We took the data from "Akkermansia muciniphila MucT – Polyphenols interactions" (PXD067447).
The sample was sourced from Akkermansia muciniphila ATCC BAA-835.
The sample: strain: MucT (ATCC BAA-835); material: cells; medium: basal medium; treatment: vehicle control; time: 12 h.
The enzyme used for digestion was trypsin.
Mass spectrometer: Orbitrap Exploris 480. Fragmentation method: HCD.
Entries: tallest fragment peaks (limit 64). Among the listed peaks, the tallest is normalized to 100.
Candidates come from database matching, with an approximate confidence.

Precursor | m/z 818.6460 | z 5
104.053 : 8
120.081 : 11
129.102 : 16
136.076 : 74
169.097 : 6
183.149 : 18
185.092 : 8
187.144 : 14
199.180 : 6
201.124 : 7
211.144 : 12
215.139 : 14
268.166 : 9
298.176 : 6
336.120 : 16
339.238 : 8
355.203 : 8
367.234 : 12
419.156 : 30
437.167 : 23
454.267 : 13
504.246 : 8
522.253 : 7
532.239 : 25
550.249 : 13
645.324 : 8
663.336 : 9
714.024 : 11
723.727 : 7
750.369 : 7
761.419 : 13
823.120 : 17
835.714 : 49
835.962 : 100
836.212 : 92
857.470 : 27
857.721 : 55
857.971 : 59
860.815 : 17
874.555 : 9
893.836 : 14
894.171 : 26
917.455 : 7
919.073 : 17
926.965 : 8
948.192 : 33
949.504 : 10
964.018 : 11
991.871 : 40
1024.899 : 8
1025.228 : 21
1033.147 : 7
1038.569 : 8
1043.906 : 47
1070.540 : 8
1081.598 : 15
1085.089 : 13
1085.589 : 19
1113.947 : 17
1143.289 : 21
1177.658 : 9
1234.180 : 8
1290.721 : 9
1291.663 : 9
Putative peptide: DGYTLLSPLGVMYVLNALGGKHGIGRVDIVENRFVGMK
Posterior probability: 0.90
Monoisotopic mass: 4088.1703 Da; Precursor error: +5.7 ppm; Protein's organism: Akkermansia muciniphila; Residues the ladder does not order: D1-Y3, N16-A17, G19-K21, H22-K38
Fragment matches:
  104.053 M immonium
  120.081 F immonium
  129.102 y1-H2O
  136.076 Y immonium
  183.149 internal-PL-CO
  185.092 internal-SP
  187.144 internal-TL-CO
  201.124 internal-LS
  211.144 internal-PL
  215.139 internal-TL
  268.166 internal-PLG
  298.176 internal-LSP
  336.120 b3
  367.234 internal-PLGV
  419.156 b4-H2O
  437.167 b4
  532.239 b5-H2O
  550.249 b5
  645.324 b6-H2O
  663.336 b6
  723.727 y20+++
  750.369 b7
  761.419 y21+++
  823.120 y23+++
  857.971 y15-H2O++
  860.815 y24+++
  893.836 y25+++
  894.171 y25+++ M+1
  948.192 y26+++
  964.018 y17++
  991.871 y27+++
  1024.899 y28+++
  1025.228 y28+++ M+1
  1043.906 y29+++
  1081.598 y30+++
  1085.089 y20++
  1085.589 y20++ M+1
  1113.947 y31+++
  1234.180 y23++
  1290.721 y24++